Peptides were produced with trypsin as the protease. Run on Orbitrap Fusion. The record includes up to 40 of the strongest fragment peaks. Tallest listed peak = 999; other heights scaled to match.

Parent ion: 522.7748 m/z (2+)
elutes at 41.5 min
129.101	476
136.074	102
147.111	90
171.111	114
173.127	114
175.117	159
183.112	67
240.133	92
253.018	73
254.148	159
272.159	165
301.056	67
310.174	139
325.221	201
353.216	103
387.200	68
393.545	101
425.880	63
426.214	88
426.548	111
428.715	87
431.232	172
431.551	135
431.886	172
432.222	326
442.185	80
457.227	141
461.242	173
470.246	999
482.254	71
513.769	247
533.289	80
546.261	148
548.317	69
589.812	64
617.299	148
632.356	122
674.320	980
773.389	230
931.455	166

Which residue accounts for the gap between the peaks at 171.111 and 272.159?
Here the gap is 101.048, a match for threonine (T) with its residue mass of 101.048.

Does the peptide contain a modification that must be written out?
No reportable modification.

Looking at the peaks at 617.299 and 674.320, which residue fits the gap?
The gap is 57.021, which matches glycine (G), residue mass 57.021.

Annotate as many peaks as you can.
m/z 175.117: y1 +R
m/z 431.232: y4 +AAN
m/z 546.261: y5 +D
m/z 617.299: y6 +A
m/z 674.320: y7 +G
m/z 773.389: y8 +V
m/z 387.200: y8^2
m/z 931.455: y10 +GT
m/z 171.111: b2 +IG
m/z 272.159: b3 +T
m/z 428.715: y9-18^2
m/z 457.227: y10-18^2
m/z 254.148: b3-18
m/z 353.216: b4-18
m/z 513.769: precursor-18^2

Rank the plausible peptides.
* IGTVGADAANR: 99%